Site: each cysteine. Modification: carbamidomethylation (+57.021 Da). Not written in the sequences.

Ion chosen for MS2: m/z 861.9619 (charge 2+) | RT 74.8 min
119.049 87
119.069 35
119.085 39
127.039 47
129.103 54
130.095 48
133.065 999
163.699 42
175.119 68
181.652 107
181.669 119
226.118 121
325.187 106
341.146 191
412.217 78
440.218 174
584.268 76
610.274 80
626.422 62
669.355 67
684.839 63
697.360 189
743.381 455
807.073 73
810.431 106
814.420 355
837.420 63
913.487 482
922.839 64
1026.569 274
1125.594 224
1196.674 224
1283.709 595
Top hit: DPQVSGLIVAPGNAGTAR
Posterior probability: 0.99
Elemental formula: C73H123N23O25; Calculated monoisotopic mass: 1721.9060 Da; Source protein: Phosphoribosylamine--glycine ligase (purD, P9WHM9); Location: 22-39; Protein's organism: Mycobacterium tuberculosis; Order not fixed by the main ion series: D1-Q3, P11-A17
Assigned peaks: y_1 = 175.119; int(PQ) = 226.118; int(PQV) = 325.187; b_3 = 341.146; a_4 = 412.217; b_4 = 440.218; b_6 = 584.268; a_7 = 669.355; b_7 = 697.360; y_8 = 743.381; b_8 = 810.431; y_9 = 814.420; y_10 = 913.487; y_11 = 1026.569; y_13 = 1196.674; y_14 = 1283.709

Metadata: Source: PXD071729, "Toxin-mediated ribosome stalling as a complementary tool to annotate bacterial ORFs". The sample was prepared from Mycobacterium tuberculosis H37Rv. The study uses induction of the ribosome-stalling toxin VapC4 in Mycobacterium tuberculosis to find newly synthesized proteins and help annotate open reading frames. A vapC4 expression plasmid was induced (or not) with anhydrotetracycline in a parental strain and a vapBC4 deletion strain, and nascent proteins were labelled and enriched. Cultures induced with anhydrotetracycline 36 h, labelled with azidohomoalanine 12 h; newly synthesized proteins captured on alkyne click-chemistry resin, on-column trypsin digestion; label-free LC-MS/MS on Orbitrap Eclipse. Enzyme: trypsin. The mass spectrometer used for acquisition was Orbitrap Eclipse.